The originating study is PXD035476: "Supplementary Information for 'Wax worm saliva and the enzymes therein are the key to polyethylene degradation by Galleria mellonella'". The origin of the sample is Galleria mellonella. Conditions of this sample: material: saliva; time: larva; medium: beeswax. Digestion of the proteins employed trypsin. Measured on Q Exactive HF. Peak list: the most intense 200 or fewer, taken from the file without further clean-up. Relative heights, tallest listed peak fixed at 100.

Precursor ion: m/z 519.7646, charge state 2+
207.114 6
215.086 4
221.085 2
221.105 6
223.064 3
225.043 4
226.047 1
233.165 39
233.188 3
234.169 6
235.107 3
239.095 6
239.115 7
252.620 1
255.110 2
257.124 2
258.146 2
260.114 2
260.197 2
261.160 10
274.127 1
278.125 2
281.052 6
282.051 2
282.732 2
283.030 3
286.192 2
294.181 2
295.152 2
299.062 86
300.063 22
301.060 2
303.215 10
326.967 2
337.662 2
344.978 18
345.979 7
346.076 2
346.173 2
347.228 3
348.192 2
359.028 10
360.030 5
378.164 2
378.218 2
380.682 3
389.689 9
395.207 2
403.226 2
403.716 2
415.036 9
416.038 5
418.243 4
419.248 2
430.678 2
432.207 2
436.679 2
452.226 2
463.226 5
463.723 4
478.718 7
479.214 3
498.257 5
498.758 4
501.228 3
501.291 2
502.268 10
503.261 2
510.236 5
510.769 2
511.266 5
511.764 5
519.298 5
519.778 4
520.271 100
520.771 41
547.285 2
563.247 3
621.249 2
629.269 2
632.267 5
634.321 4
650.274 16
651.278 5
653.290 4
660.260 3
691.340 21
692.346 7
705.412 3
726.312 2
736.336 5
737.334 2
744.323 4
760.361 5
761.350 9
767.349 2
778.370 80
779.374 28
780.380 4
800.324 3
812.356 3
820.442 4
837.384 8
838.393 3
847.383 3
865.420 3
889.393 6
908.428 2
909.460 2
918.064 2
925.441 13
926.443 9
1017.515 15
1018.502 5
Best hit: LFSGSEDRK (confident, 99%)
Modifications: none
Calculated mass: 1037.5142 Da
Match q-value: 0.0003
Protein match: Apolipophorin isoform X1 (LOC113521068, A0A6J1X726)
Position in protein: 832-840
Organism: Galleria mellonella
Precursor neutral mass: 1037.515 Da
Peak annotations:
y7 778.37
a2 233.17
y7 iso1 779.37
y6 691.34
y8 925.44
b2 261.16
y2 303.22
y7-17 761.35
y7^2+ 389.69
y8 iso1 926.44
y6 iso1 692.35
a2 iso1 234.17
y7-18 760.36
y8^2+ 463.23
y3 418.24
y5 634.32
y7 iso2 780.38
y7-18^2+ 380.68
y4 547.29
y6^2+ 346.17
b3 348.19
y3 iso1 419.25
y6-17^2+ 337.66
y2-17 286.19